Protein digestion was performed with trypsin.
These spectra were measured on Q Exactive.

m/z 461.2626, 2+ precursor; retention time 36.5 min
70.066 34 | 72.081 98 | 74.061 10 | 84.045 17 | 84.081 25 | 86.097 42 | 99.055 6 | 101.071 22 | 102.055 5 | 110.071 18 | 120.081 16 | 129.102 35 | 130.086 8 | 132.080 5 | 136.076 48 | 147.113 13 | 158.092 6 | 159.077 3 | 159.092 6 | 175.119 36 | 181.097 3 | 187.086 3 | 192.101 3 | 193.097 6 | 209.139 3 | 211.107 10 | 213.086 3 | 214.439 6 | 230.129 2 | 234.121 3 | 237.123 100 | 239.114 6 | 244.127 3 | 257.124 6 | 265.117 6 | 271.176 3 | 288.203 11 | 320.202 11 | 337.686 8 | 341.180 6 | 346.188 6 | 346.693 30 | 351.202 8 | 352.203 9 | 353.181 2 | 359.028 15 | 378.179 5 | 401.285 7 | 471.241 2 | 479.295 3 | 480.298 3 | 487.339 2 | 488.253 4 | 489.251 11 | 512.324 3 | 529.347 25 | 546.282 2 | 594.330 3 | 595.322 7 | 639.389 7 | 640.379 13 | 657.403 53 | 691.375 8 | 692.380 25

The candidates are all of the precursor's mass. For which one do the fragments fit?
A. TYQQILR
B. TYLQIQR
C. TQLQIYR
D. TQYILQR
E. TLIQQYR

Answer: A
Matched b and y ions: 6 for A, 3 for B, 1 for C, 2 for D and 1 for E.

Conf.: 99%
Marked peaks: {"a2": 237.12, "y5": 657.40, "imm Y": 136.08, "imm L/I": 86.10, "y1": 175.12, "y4": 529.35, "imm Q": 101.07, "imm Q-NH3": 84.05, "y5-NH3": 640.38, "y2": 288.20, "a1": 74.06, "y3": 401.29, "y1-NH3": 158.09, "b2": 265.12, "y4-NH3": 512.32, "y2-NH3": 271.18}